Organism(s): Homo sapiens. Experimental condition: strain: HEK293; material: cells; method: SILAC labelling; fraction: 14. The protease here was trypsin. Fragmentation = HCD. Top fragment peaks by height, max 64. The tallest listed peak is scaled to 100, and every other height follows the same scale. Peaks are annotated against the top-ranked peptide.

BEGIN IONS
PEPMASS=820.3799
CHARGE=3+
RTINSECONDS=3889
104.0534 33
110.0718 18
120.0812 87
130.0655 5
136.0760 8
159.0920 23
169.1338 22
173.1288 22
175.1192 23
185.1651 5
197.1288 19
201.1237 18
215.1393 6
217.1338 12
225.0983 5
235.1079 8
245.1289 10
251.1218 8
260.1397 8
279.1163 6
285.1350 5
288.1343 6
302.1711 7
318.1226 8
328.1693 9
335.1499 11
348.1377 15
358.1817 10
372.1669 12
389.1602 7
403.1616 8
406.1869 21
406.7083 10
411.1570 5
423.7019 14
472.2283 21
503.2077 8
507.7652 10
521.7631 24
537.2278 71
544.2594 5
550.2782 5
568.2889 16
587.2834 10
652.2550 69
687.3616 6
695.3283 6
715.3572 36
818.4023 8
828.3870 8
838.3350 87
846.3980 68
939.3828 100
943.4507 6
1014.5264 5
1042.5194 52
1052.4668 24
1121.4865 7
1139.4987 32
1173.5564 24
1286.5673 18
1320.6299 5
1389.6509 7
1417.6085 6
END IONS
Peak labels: {"104.0534": "immonium M", "110.0718": "immonium H", "120.0812": "immonium F", "159.0920": "immonium W", "169.1338": "int. PV-CO", "173.1288": "int. SL-CO", "175.1192": "y1", "197.1288": "int. PV", "201.1237": "int. SL", "215.1393": "int. LT", "217.1338": "a2", "225.0983": "int. SH", "235.1079": "int. FS", "245.1289": "b2", "251.1218": "int. FM-CO", "260.1397": "int. TW-CO", "279.1163": "int. FM", "285.1350": "int. HF", "288.1343": "int. TW", "302.1711": "int. SLT", "318.1226": "y2-NH3", "328.1693": "int. MPV", "335.1499": "y2", "358.1817": "b6(2+)", "372.1669": "int. SHF", "389.1602": "y3-NH3", "403.1616": "int. TWD", "406.1869": "y3", "411.1570": "y6-NH3(2+)", "423.7019": "b7(2+)", "472.2283": "b8(2+)", "503.2077": "int. SHFM", "521.7631": "b9(2+)", "537.2278": "y4", "550.2782": "b5-H2O", "568.2889": "b5", "587.2834": "b10(2+)", "652.2550": "y5", "687.3616": "a6", "695.3283": "b12-H2O(2+)", "715.3572": "b6", "818.4023": "a7", "828.3870": "b7-H2O", "838.3350": "y6", "846.3980": "b7", "939.3828": "y7", "943.4507": "b8", "1014.5264": "a9", "1042.5194": "b9", "1052.4668": "y8", "1121.4865": "y9-H2O", "1139.4987": "y9", "1173.5564": "b10", "1286.5673": "y10", "1320.6299": "b11", "1389.6509": "b12-H2O", "1417.6085": "y11"}
Possible peptides:
#1 PFVSHFMPVMFSLTWDMAC[Carbamidomethyl]R | high
Elemental formula: C113H163N27O27S4 | Theoretical neutral mass: 2458.1095 Da | Precursor error: +3.4 ppm | Matched intensity: 95% | Bond coverage: 16 of 19 | Organism: Homo sapiens | Measured neutral mass: 2458.118 Da | Stretches of unproven order: P1-F2, V3-H5